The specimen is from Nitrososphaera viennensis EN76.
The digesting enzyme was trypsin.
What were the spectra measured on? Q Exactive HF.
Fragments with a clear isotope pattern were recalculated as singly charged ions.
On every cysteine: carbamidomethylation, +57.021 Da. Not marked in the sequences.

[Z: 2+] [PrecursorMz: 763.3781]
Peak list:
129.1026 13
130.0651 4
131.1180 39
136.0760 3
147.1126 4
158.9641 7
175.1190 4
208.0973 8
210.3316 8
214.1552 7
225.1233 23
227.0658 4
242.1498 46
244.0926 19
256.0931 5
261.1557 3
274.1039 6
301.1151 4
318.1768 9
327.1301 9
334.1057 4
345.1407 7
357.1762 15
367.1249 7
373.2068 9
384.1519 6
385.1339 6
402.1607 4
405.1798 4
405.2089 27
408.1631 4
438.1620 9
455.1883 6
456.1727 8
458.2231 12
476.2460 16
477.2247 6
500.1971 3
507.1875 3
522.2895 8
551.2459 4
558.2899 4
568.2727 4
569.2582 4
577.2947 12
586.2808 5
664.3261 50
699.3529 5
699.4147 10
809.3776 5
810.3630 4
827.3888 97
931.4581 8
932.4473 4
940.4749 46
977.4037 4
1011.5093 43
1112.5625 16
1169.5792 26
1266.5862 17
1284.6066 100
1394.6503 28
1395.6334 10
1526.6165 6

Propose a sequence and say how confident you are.
IQDGTAIYSTASGNK, probability 99%

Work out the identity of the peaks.
129.1026 is y1-H2O, 136.0760 is imm Y, 147.1126 is y1, 214.1552 is a2, 225.1233 is b2-NH3, 242.1498 is b2, 244.0926 is internal-QD, 256.0931 is internal-DGT-H2O, 261.1557 is y2, 274.1039 is internal-DGT, 301.1151 is internal-QDG, 318.1768 is y3, 345.1407 is internal-DGTA, 357.1762 is b3, 402.1607 is internal-QDGT, 405.2089 is y4, 476.2460 is y5, 558.2899 is a6, 568.2727 is b6-H2O, 569.2582 is b6-NH3, 577.2947 is y6, 586.2808 is b6, 664.3261 is y7, 809.3776 is y8-H2O, 810.3630 is y8-NH3, 827.3888 is y8, 931.4581 is b9-H2O, 940.4749 is y9, 1011.5093 is y10, 1112.5625 is y11, 1169.5792 is y12, 1266.5862 is y13-H2O, 1284.6066 is y13, 1394.6503 is y14-H2O, 1395.6334 is y14-NH3

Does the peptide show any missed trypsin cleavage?
No missed sites.

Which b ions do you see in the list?
b2, b3 and b6.